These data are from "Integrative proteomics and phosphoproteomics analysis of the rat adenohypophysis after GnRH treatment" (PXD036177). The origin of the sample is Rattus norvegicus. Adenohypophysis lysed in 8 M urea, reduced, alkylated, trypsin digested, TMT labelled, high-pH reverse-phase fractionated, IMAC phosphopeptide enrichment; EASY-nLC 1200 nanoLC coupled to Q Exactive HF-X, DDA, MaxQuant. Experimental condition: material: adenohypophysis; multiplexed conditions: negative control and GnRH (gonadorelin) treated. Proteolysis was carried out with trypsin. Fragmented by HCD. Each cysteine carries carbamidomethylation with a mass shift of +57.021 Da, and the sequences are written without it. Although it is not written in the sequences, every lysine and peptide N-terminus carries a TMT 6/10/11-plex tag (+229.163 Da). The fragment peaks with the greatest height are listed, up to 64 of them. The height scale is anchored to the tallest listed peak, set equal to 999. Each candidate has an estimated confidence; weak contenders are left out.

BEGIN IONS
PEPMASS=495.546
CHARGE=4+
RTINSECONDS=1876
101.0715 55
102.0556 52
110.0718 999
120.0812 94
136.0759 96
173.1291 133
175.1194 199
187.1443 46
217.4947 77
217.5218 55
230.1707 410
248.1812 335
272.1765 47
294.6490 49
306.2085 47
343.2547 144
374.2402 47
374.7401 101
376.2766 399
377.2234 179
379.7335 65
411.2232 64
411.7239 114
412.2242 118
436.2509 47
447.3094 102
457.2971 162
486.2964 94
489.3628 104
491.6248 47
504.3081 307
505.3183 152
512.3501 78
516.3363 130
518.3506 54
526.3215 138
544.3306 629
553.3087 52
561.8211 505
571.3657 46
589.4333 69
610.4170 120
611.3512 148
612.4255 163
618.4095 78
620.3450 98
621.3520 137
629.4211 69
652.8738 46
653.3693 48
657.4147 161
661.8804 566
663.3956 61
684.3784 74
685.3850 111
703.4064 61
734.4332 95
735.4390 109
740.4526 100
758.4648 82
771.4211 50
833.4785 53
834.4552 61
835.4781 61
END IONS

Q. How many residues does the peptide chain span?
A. It contains 11 residues.

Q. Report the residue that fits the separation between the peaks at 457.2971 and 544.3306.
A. The spacing of 87.0335 matches serine (S), whose residue mass is 87.0320.

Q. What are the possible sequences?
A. INSITVDNCKK (very strong)

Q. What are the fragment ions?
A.
- 544.3306: b3+
- 661.8804: y7++
- 561.8211: y5++
- 230.1707: cleaved tag
- 376.2766: y1+
- 504.3081: y4++
- 457.2971: b2+
- 657.4147: b4+
- 611.3512: y6++
- 343.2547: b1+
- 526.3215: b3-H2O+
- 516.3363: a3+
- 740.4526: b5-H2O+
- 758.4648: b5+
- 629.4211: a4+
- 553.3087: y5-NH3++
- 653.3693: y7-NH3++
- 652.8738: y7-H2O++

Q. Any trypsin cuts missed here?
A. 1 altogether: after K10.

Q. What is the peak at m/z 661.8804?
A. m/z 661.8804 is assigned as y7++, that is, the last 7 residues (TVDNCKK), charge 2+.

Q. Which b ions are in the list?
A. b1, b2, b3, b4 and b5.

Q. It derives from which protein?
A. Adenylyl cyclase-associated protein 1 (Cap1, Q08163), residues 366 to 376.